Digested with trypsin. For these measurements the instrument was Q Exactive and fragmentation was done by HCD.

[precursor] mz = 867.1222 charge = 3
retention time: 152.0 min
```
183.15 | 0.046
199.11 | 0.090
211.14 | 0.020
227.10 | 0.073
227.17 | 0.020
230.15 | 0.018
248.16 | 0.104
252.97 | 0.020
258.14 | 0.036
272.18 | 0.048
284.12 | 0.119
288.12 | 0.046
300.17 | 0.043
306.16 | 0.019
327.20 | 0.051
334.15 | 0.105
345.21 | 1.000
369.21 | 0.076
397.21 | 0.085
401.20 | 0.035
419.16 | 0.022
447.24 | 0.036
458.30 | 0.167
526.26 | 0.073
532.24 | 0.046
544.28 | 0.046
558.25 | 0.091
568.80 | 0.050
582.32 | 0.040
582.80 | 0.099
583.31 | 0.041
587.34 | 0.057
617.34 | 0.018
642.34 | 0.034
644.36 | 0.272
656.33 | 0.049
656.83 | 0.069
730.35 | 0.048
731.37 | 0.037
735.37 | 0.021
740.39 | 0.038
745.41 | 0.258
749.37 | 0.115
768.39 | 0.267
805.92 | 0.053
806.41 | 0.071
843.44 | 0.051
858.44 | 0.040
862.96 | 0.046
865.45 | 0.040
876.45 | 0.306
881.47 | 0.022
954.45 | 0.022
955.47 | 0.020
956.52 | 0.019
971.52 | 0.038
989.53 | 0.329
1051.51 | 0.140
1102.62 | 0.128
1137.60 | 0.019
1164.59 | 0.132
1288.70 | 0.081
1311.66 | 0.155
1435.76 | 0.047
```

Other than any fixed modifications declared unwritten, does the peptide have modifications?
No modifications to list.

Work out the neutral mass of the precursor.
Subtract 1.00728 from the m/z and multiply the result by 3: 2598.345 Da.

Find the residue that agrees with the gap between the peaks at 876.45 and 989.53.
The step is 113.08; leucine or isoleucine (L/I) has residue mass 113.08 and matches it.

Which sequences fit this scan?
ADGGKEPLPEGIFWLLMTGEIPTK
Conf.: high, 99%

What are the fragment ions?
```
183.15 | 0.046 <int(PL-CO)>
199.11 | 0.090 <int(PT)>
211.14 | 0.020 <int(PL)>
227.10 | 0.073 <int(EP)>
227.17 | 0.020 <int(LL)>
230.15 | 0.018 <y2-H2O>
248.16 | 0.104 <y2>
252.97 | 0.020 <?>
258.14 | 0.036 <int(KE)>
272.18 | 0.048 <int(WL-CO)>
284.12 | 0.119 <int(PEG)>
288.12 | 0.046 <int(TGE)>
300.17 | 0.043 <int(WL)>
306.16 | 0.019 <int(FW-CO)>
327.20 | 0.051 <y3-H2O>
334.15 | 0.105 <int(FW)>
345.21 | 1.000 <y3>
369.21 | 0.076 <?>
397.21 | 0.085 <int(LPEG)>
401.20 | 0.035 <int(TGEI)>
419.16 | 0.022 <int(MTGE)>
447.24 | 0.036 <int(IFW)>
458.30 | 0.167 <y4>
526.26 | 0.073 <b11 2+>
532.24 | 0.046 <?>
544.28 | 0.046 <int(PEGIF)>
558.25 | 0.091 <b6>
568.80 | 0.050 <?>
582.32 | 0.040 <?>
582.80 | 0.099 <b12 2+>
583.31 | 0.041 <?>
587.34 | 0.057 <y5>
617.34 | 0.018 <?>
642.34 | 0.034 <?>
644.36 | 0.272 <y6>
656.33 | 0.049 <b13 2+>
656.83 | 0.069 <b13 2+ isotope>
730.35 | 0.048 <int(PEGIFW)>
731.37 | 0.037 <?>
735.37 | 0.021 <?>
740.39 | 0.038 <?>
745.41 | 0.258 <y7>
749.37 | 0.115 <b14 2+>
768.39 | 0.267 <b8>
805.92 | 0.053 <b15 2+>
806.41 | 0.071 <b15 2+ isotope>
843.44 | 0.051 <y23 3+>
858.44 | 0.040 <y8-H2O>
862.96 | 0.046 <?>
865.45 | 0.040 <b9>
876.45 | 0.306 <y8>
881.47 | 0.022 <?>
954.45 | 0.022 <?>
955.47 | 0.020 <?>
956.52 | 0.019 <?>
971.52 | 0.038 <y9-H2O>
989.53 | 0.329 <y9>
1051.51 | 0.140 <b11>
1102.62 | 0.128 <y10>
1137.60 | 0.019 <?>
1164.59 | 0.132 <b12>
1288.70 | 0.081 <y11>
1311.66 | 0.155 <b13>
1435.76 | 0.047 <y12>
```